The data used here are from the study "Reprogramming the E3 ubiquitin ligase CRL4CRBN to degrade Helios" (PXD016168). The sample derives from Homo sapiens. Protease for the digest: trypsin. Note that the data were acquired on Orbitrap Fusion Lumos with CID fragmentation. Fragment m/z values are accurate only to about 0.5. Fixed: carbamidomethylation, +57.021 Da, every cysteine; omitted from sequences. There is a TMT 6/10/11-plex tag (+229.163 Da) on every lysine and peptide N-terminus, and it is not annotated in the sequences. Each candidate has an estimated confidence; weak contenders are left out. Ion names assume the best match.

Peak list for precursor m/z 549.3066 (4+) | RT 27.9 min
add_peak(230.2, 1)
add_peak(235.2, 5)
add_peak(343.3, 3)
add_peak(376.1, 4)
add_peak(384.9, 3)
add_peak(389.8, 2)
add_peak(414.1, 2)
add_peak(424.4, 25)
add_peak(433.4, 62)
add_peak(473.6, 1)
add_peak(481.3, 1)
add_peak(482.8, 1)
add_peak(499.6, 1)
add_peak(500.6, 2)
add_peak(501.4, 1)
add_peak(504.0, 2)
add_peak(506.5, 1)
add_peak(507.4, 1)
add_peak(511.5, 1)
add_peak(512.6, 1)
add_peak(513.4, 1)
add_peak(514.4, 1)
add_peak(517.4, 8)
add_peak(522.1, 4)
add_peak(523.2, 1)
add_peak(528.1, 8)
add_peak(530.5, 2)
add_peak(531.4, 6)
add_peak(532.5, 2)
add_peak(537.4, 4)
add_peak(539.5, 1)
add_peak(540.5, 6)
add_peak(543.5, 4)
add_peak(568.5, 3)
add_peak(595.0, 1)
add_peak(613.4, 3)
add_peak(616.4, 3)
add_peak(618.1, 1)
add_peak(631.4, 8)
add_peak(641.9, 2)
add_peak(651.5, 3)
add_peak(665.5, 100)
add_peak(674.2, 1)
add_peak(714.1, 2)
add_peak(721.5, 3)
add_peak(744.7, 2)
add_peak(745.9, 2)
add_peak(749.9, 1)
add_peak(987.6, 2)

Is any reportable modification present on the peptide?
None to report.

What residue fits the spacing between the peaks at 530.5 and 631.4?
Gap 100.9: threonine (T), residue mass 101.0.

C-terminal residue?
Arginine (R).

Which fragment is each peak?
665.5 b5 or b11++
433.4 y7++
424.4 y7-H2O++
631.4 y5
540.5 a4
613.4 y5-H2O
568.5 b4
384.9 y6++
343.3 b1
530.5 y4

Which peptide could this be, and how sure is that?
{"LPAGPANRPPEPHTQVQR": "99%"}

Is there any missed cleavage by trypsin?
No missed cleavages.

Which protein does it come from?
Msx2-interacting protein (SPEN, Q96T58), residues 3404 to 3421.

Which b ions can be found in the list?
b1 and b4.